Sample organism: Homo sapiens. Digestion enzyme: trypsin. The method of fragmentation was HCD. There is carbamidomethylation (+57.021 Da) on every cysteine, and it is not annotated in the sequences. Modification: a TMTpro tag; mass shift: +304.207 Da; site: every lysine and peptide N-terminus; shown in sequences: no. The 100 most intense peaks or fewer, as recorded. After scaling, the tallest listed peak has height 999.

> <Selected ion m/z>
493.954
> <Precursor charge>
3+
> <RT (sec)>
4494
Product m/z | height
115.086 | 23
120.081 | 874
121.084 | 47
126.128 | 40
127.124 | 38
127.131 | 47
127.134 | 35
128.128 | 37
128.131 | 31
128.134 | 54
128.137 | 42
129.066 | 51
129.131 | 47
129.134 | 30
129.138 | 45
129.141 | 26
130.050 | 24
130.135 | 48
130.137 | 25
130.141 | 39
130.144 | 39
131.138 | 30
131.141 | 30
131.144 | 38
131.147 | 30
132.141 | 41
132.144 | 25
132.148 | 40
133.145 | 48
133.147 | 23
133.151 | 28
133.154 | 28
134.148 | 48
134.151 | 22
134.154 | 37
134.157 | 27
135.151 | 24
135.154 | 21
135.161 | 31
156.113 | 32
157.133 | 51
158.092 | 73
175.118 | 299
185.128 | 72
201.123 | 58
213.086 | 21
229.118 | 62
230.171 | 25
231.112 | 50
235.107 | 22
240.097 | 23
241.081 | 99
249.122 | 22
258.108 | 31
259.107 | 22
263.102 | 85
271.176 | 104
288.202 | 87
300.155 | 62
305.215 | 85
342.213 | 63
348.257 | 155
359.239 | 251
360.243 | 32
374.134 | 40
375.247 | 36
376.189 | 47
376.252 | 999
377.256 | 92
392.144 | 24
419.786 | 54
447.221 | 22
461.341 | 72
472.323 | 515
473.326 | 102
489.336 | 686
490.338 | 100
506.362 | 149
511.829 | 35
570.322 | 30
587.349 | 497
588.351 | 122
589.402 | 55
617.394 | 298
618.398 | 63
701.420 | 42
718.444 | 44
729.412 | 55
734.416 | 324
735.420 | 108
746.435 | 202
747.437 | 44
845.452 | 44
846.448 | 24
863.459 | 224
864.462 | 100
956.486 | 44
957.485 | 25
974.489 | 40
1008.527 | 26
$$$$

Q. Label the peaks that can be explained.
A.
ion	m/z
b1	376.252
immonium F	120.081
b2	489.336
y4	472.323
y5	587.349
y6	734.416
y1	175.118
b3	617.394
y3	359.239
y7	863.459
b4	746.435
a1	348.257
y5 M+1	588.351
y6 M+1	735.420
y2-NH3	271.176
y4 M+1	473.326
b2 M+1	490.338
y7 M+1	864.462
b1 M+1	377.256
y2	288.202
whole tag	305.215
int FD	263.102
y1-NH3	158.092
a2	461.341
int LA	185.128
b3 M+1	618.398
y3-NH3	342.213
int DL	229.118
int DLA	300.155
int DL-CO	201.123
b4-NH3	729.412
a3	589.402
reporter	128.134
int LA-CO	157.133
reporter	134.148
reporter	133.145
reporter	130.135
reporter	129.131
int FDL	376.189
immonium F M+1	121.084
reporter	127.131
reporter	129.138
a4	718.444
b4 M+1	747.437
y7-H2O	845.452
reporter	128.137
reporter	132.141
y8-NH3	974.489
int EFD-H2O	374.134
reporter	126.128
reporter	132.148
reporter	130.141
reporter	130.144
reporter	127.124
reporter	131.144
reporter	128.128
reporter	134.154
reporter	127.134
y3 M+1	360.243
reporter	135.161
int QE	258.108
reporter	128.131
reporter	131.141
reporter	131.147
reporter	129.134
y5-NH3	570.322
reporter	131.138
reporter	133.151
reporter	133.154
reporter	134.157
b6	1008.527
reporter	129.141
reporter	130.137
reporter	132.144
int EFD	392.144
reporter	135.151
y7-H2O M+1	846.448
reporter	133.147
int QE-H2O	240.097
reporter	134.151
int FD-CO	235.107
int FDLA	447.221
reporter	135.154

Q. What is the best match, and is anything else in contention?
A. ALQEFDLALR
Match probability: 99%

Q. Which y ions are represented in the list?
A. y1, y2, y3, y4, y5, y6 and y7.